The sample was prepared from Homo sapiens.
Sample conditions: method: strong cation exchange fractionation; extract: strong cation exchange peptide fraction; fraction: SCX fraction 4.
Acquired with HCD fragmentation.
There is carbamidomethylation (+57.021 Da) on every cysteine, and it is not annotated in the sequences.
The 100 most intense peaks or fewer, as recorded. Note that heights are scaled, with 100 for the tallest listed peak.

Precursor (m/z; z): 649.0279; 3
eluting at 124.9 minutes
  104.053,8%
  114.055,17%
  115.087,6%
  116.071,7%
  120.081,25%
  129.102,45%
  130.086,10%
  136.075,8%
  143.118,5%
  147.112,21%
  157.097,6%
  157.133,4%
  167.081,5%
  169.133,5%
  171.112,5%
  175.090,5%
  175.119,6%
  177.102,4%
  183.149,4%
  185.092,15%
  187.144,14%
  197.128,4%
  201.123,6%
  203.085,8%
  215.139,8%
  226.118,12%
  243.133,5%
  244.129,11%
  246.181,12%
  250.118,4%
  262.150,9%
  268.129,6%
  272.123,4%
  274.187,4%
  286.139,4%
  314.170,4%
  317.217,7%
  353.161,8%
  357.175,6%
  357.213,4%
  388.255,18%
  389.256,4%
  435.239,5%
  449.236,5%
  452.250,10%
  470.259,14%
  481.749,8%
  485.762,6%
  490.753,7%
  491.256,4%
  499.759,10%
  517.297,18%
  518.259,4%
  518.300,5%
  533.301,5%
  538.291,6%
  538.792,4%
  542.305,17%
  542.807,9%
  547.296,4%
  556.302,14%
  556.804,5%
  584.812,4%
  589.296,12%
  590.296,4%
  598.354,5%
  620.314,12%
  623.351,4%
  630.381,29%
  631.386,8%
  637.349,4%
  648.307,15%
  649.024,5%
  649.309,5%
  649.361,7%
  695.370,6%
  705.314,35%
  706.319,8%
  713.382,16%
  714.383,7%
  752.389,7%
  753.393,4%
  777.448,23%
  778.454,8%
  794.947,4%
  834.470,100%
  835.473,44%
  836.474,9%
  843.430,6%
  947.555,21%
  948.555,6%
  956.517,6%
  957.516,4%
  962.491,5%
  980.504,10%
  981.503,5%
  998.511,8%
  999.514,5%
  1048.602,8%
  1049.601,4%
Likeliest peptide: (ac)-ADKLKDPSTLGFLEAAVK
Reliability: 0.99
Theoretical neutral mass: 1944.0568 Da
Mass error: +2.6 ppm
Cleavages seen: 15 of 17
Species: Homo sapiens
Fragment annotation: 114.055 [b1], 120.081 [F immonium], 129.102 [y1-H2O], 130.086 [y1-NH3], 143.118 [LG-CO internal], 147.112 [y1], 157.097 [PS-CO internal], 167.081 [PS-H2O internal], 171.112 [LG internal], 185.092 [PS internal], 187.144 [TL-CO internal], 197.128 [TL-H2O internal], 215.139 [TL internal], 243.133 [LE internal], 244.129 [DK internal], 246.181 [y2], 268.129 [PST-H2O internal], 272.123 [EAA internal], 286.139 [PST internal], 314.170 [LEA internal], 317.217 [y3], 357.175 [b3], 357.213 [DKL internal], 388.255 [y4], 389.256 [y4 M+1], 449.236 [b8^2+], 452.250 [b4-H2O], 470.259 [b4], 490.753 [b9-H2O^2+], 491.256 [b9-H2O^2+ M+1], 499.759 [b9^2+], 517.297 [y5], 518.300 [y5 M+1], 547.296 [b10-H2O^2+], 556.302 [b10^2+], 556.804 [b10^2+ M+1], 584.812 [b11^2+], 598.354 [b5], 630.381 [y6], 631.386 [y6 M+1], 649.024 [precursor^3+], 649.361 [precursor^3+ M+1], 695.370 [b6-H2O], 713.382 [b6], 714.383 [b6 M+1], 777.448 [y7], 778.454 [y7 M+1], 794.947 [y15^2+], 834.470 [y8], 835.473 [y8 M+1], 836.474 [y8 M+2], 947.555 [y9], 948.555 [y9 M+1], 980.504 [b9-H2O], 981.503 [b9-H2O M+1], 998.511 [b9], 999.514 [b9 M+1], 1048.602 [y10], 1049.601 [y10 M+1]